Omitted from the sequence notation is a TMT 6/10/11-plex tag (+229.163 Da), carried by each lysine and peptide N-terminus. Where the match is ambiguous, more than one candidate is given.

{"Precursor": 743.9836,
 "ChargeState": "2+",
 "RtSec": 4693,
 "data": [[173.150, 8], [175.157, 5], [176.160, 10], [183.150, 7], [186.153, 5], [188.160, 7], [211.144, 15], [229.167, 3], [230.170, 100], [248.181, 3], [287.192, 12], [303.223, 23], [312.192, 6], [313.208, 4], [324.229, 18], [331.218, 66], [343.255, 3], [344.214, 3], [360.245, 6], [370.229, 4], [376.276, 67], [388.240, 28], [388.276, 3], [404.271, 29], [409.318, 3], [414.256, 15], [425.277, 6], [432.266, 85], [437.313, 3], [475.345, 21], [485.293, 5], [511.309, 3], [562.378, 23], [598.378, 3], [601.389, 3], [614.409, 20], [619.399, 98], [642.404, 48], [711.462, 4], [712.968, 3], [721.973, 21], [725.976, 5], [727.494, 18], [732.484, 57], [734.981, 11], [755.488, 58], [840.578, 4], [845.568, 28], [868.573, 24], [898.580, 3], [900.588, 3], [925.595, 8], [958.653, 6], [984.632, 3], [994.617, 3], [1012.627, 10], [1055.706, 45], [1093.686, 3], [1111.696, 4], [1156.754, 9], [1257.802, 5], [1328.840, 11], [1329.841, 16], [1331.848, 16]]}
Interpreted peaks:
183.150: internal-PL-CO
211.144: internal-PL
230.170: tag ion
303.223: a1
312.192: internal-TPL
324.229: internal-PLL
331.218: b1
376.276: y1
404.271: a2
414.256: b2-H2O
425.277: internal-TPLL
432.266: b2
437.313: internal-PLLI
475.345: y2
511.309: b3-H2O
562.378: y3
601.389: y4-H2O
614.409: a4
619.399: y4
642.404: b4
727.494: a5
732.484: y5
734.981: p-H2O²⁺
755.488: b5
840.578: a6
845.568: y6
868.573: b6
925.595: b7
958.653: y7
984.632: a8
994.617: b8-H2O
1012.627: b8
1055.706: y8
1093.686: b9-H2O
1111.696: b9
1156.754: y9
Best candidate: TTPLLIGSVK
Match confidence: 99%
Calculated mass: 1485.9536 Da; Intensity explained: 83%; Bond coverage: 9 of 9; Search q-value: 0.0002; Neutral mass: 1485.953 Da; Residues the ladder does not order: none

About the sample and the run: Organism of origin: Drosophila melanogaster. Sample conditions: run type: fraction series; strain: w1118; material: thorax (skeletal muscle), male; mixed conditions: age 1 week and 8 weeks; fraction: 11. The digestion used trypsin. Acquired on Orbitrap Fusion with HCD.